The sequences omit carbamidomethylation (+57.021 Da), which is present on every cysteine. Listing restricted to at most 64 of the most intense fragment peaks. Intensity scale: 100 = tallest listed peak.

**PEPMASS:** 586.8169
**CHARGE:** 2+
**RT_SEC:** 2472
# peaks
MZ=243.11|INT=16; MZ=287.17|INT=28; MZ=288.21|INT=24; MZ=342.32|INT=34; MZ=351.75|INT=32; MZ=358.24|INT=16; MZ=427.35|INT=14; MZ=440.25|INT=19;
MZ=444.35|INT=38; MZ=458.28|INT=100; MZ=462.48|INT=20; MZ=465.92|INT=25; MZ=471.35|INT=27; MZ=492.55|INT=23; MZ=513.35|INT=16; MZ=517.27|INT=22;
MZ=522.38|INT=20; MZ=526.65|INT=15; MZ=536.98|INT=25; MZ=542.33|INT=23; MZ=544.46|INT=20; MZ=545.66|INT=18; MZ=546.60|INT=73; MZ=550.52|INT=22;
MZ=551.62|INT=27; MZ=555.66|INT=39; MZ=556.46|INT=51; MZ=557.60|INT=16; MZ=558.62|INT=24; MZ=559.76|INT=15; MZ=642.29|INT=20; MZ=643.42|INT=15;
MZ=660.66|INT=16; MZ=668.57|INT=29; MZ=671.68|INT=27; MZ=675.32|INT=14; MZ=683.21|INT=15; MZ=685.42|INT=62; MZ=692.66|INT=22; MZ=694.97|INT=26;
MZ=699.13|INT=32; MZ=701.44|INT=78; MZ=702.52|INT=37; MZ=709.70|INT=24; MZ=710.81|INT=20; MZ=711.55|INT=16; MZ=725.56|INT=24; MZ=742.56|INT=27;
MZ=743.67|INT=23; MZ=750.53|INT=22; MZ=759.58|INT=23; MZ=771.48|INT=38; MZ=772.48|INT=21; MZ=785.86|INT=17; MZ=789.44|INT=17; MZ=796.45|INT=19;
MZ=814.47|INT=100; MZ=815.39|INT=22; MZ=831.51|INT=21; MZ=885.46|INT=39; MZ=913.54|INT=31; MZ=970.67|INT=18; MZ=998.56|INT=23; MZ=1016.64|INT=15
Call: (fo)-TLVEEERLR (confidence 0.65); or T(fo)LVEEERLR (confidence 0.25)
Too few site-determining ions to place the modification firmly.
Observed mass: 1171.619 Da
Assignments for the first candidate:
885.46  b7
444.35  y3
342.32  b3
351.75  y5++
471.35  b4
465.92  y7++
998.56  b8
831.51  y6
522.38  y8++
243.11  b2
427.35  y3-NH3

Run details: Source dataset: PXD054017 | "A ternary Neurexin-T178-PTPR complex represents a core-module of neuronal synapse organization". The study's record names Mus musculus and Rattus norvegicus. Recorded for this sample: material: brain membrane fraction; treatment: affinity purification with anti-GBRG2; method: Orbitrap Elite, CID top10. The protease used was trypsin. Fragment tolerance: 0.5 m/z.